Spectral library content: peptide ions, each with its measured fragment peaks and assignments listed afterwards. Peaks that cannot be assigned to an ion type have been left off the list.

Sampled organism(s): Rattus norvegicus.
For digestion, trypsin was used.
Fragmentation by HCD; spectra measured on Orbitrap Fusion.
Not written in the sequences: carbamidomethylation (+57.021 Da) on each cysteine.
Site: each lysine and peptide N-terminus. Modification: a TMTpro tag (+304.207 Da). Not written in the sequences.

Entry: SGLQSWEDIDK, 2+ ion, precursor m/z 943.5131
305.214 [784] (tag ion)
364.251 [46] (a1)
392.246 [163] (b1)
449.267 [168] (b2)
451.319 [999] (y1)
534.356 [141] (a3)
562.351 [196] (b3)
566.346 [193] (y2)
662.415 [54] (a4)
679.430 [258] (y3)
690.410 [244] (b4)
749.446 [49] (a5)
777.441 [127] (b5)
794.456 [169] (y4)
923.499 [72] (y5)
934.506 [40] (parent-H2O++)
945.512 [42] (b6-H2O)
963.520 [61] (b6)
1092.564 [93] (b7)
1109.580 [80] (y6)
1196.606 [61] (y7)
1197.611 [62] (y7 M+1)
1207.589 [247] (b8)
1435.699 [77] (b10)
Confidence: 0.99

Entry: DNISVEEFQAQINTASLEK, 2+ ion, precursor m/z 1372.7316
120.081 [59] (imm. F)
305.215 [431] (tag ion)
420.242 [548] (b1)
451.320 [999] (y1)
506.289 [108] (a2)
534.284 [364] (b2)
562.350 [73] (y2-H2O)
580.363 [325] (y2)
619.373 [405] (a3)
647.368 [380] (b3)
693.447 [158] (y3)
716.391 [140] (b4-H2O)
734.400 [381] (b4)
780.478 [325] (y4)
815.455 [125] (b5-H2O)
833.469 [276] (b5)
851.516 [178] (y5)
952.562 [118] (y6)
962.510 [180] (b6)
1066.604 [149] (y7)
1067.609 [186] (y7 M+1)
1091.553 [270] (b7)
Confidence: 0.99